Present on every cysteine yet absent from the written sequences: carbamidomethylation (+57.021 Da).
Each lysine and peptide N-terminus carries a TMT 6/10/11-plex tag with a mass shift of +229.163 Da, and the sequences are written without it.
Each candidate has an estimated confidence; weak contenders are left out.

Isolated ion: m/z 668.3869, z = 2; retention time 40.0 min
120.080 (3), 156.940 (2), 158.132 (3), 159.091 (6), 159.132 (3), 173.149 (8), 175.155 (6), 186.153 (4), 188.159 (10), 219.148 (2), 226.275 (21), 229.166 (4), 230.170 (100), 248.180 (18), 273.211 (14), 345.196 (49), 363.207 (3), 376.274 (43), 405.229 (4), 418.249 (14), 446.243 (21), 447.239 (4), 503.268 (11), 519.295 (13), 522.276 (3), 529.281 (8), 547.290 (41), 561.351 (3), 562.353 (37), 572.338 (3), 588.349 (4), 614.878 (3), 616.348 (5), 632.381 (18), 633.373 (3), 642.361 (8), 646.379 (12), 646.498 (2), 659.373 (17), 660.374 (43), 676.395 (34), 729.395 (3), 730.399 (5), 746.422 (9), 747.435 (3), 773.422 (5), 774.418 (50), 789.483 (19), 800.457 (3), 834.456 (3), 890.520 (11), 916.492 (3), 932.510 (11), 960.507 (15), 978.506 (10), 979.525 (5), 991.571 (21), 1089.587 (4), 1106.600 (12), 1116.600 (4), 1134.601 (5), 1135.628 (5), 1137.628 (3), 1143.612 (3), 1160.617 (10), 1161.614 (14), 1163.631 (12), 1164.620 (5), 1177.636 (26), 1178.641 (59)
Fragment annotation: 376.274: y1+, 562.353: y2+, 676.395: y3+, 789.483: y4+, 890.520: y5+, 991.571: y6+, 345.196: b1+, 446.243: b2+, 547.290: b3+, 660.374: b4+, 774.418: b5+, 529.281: b3-H2O+, 642.361: b4-H2O+, 418.249: a2+, 519.295: a3+, 632.381: a4+, 746.422: a5+, 659.373: prec-H2O++, 159.091: imm W, 230.170: whole tag
ID: DTTLNWK
Estimated confidence: very high, 99%
Molecular formula: C55[13C]8H100N12[15N]2O17; Calculated monoisotopic mass: 1334.7600 Da; Source protein: Thymidylate kinase (DTYMK, P23919); Location: 170-176; Organism: Homo sapiens; Neutral mass: 1334.759 Da; Stretches of unproven order: none

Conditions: The specimen is from Homo sapiens. Protein cleavage by trypsin. Fragmentation by HCD; spectra measured on Orbitrap Fusion.